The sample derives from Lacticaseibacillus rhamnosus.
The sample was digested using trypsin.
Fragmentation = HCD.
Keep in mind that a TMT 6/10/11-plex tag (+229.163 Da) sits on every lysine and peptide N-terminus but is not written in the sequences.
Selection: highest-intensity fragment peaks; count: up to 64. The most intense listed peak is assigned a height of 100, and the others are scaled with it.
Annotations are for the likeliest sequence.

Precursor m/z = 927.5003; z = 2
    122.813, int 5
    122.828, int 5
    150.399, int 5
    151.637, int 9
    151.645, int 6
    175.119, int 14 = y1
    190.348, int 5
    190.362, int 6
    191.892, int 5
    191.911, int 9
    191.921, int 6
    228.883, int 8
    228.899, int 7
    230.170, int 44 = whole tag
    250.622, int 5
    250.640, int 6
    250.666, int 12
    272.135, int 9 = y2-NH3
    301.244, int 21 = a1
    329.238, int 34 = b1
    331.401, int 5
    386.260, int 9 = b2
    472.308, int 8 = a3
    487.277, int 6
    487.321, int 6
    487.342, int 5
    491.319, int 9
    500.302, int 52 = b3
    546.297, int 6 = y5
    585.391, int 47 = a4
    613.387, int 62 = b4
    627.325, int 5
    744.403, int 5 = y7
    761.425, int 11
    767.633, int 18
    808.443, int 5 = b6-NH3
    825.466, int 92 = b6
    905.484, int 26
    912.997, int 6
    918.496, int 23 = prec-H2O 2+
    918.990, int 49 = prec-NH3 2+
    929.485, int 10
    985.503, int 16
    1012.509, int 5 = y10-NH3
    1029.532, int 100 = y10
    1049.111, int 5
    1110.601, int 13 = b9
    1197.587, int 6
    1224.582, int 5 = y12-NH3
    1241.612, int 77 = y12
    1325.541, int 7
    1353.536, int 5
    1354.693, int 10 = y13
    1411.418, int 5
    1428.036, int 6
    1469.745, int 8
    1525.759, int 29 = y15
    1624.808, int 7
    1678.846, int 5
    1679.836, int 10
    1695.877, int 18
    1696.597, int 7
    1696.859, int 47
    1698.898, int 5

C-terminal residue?
The residue is arginine (R).

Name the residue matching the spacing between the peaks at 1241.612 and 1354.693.
Measured gap 113.081 versus residue mass 113.084: a match to leucine or isoleucine (L/I).

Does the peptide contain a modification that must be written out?
Nope.

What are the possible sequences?
1. VGNLPDTPSPTGTVNR | 98%

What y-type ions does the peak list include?
y1, y5, y7, y10, y12, y13 and y15.